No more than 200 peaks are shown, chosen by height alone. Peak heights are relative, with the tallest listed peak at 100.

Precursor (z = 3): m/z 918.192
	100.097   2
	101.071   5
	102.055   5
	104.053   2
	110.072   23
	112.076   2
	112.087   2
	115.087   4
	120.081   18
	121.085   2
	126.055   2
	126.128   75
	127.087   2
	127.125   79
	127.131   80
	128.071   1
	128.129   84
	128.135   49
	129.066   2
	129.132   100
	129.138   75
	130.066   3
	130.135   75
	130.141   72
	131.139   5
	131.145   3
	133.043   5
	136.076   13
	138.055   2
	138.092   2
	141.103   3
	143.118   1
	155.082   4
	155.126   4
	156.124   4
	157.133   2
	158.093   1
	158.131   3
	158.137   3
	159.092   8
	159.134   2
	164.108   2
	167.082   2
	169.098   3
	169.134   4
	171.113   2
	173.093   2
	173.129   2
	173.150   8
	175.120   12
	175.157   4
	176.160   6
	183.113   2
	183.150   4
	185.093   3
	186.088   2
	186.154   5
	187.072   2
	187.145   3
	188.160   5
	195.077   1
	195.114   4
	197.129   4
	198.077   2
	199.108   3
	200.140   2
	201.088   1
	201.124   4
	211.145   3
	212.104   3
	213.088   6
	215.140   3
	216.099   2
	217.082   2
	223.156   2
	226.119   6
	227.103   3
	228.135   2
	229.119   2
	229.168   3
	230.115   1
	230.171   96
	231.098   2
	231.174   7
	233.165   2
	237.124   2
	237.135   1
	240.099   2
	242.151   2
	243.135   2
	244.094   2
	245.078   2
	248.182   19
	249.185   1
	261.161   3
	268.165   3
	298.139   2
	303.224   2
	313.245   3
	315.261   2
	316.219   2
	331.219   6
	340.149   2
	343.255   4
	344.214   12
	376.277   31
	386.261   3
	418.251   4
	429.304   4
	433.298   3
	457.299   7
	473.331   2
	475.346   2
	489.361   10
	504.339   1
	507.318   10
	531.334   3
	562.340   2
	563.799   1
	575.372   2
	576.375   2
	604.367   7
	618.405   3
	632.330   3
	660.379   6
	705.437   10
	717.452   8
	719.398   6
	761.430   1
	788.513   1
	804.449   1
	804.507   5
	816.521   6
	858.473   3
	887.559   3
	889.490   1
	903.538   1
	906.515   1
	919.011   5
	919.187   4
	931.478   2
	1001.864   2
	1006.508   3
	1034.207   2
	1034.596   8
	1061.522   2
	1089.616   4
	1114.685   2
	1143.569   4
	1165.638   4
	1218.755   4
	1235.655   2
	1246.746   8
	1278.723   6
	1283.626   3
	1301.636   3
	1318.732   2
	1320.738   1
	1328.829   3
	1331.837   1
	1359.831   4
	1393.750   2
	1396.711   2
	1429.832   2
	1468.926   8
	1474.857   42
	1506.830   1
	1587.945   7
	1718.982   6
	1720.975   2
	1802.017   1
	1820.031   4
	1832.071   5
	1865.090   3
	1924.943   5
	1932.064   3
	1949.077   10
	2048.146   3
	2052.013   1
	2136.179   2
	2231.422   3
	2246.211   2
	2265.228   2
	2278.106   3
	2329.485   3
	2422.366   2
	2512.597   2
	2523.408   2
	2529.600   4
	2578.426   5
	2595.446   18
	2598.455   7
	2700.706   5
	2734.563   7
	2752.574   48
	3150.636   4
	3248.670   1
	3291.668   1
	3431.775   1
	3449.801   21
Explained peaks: y1+ 376.277; y2+ 489.361; y3+ 618.405; y4+ 705.437; y5+ 804.507; y7+ 1034.596; y8+ 1165.638; y9+ 1278.723; y10+ 1393.750; y11+ 1506.830; y17+ 2422.366; b1+ 331.219; b2+ 418.251; b3+ 531.334; b4+ 660.379; b5+ 761.430; b6+ 889.490; b7+ 1246.746; b8+ 1359.831; b9+ 1474.857; b10+ 1587.945; b11+ 1718.982; b12+ 1820.031; b13+ 1949.077; b14+ 2048.146; y4-H2O++ 344.214; b12-H2O+ 1802.017; b13-NH3+ 1932.064; b16-H2O+ 2246.211; a1+ 303.224; a7+ 1218.755; a8+ 1331.837; p+ 2752.574; imm(Q) 101.071; imm(E) 102.055; imm(M) 104.053; intact tag 230.171; reporter ion 126.128; reporter ion 127.125; reporter ion 127.131; reporter ion 128.129; reporter ion 128.135; reporter ion 129.132; reporter ion 129.138; reporter ion 130.135; reporter ion 130.141; reporter ion 131.139; reporter ion 131.145; intact tag 13C 231.174
Putative peptide: (+229.16)-TSLETQK(+229.16)LDLMTEVSELK(+229.16)
Chance of being right: 99%
Next best: nothing close
Modifications: a TMT 6/10/11-plex tag on the N-terminus, a TMT 6/10/11-plex tag on K7 and a TMT 6/10/11-plex tag on K18
Chemical formula: C112[13C]12H213N24[15N]3O39S
Calculated mass: 2751.5548 Da
Matched intensity: 66%
Backbone bonds with an ion: 17 of 17
Protein: Liprin-beta-2 (PPFIBP2, Q8ND30)
Location: 168-185
Observed mass: 2751.554 Da

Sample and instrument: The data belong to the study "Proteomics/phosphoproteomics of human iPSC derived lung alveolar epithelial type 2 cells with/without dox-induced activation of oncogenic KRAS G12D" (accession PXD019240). Sample species: Homo sapiens. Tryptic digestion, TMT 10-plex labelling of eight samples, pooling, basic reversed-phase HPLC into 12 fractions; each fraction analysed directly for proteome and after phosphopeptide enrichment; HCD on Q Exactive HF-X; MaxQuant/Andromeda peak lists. Conditions of this sample: strain: iPSC line with NKX2-1 GFP and SFTPC tdTomato reporters; material: iPSC-derived alveolar epithelial type 2 cells; genotype: doxycycline-inducible KRAS G12D in AAVS1; extract: whole proteome; tmt mix: doxycycline vs vehicle. Peptides were produced with trypsin as the protease. The instrument in this experiment was Q Exactive HF-X. Where isotope peaks gave a fragment's charge, it was converted to its singly charged m/z.